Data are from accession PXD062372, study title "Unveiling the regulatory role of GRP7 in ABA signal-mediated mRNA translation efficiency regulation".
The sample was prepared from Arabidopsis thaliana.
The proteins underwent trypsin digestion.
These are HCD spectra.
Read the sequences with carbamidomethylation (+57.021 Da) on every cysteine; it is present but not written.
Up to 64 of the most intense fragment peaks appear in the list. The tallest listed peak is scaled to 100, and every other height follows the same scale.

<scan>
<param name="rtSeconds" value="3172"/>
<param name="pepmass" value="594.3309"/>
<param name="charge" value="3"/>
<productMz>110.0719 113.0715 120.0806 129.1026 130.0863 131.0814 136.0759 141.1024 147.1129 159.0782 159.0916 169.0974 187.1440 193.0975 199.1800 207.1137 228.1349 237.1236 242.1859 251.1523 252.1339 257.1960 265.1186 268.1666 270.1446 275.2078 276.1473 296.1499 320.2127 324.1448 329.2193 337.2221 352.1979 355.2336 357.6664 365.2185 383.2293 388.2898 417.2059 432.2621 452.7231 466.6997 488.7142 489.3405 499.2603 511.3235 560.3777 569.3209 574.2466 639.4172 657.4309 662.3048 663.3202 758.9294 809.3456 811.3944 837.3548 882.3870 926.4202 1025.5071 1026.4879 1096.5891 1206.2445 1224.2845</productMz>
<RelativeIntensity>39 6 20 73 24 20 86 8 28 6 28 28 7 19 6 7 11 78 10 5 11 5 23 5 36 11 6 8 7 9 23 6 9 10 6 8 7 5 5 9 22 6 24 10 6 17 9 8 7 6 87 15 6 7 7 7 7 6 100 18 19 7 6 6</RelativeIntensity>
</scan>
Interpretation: TYLNLPSDVVPATLKK, carrying a sodium ion in place of a proton (+21.982 Da) at an undetermined site
Estimated confidence: 90%
Fragment assignments:
y1: 147.1129
y2: 275.2078
y3: 388.2898
y4: 489.3405
y5: 560.3777
y6: 657.4309
y6^2: 329.2193
b2: 265.1186
b8: 926.4202
y1-H2O: 129.1026
y1-NH3: 130.0863
y2-H2O: 257.1960
y6-H2O: 639.4172
y6-H2O^2: 320.2127
a2: 237.1236
PA-CO internal: 141.1024
PA internal: 169.0974
LN internal: 228.1349
LK internal: 242.1859
PAT-H2O internal: 252.1339
VPA internal: 268.1666
PAT internal: 270.1446
PATL internal: 383.2293
PATLK internal: 511.3235
imm(Y): 136.0759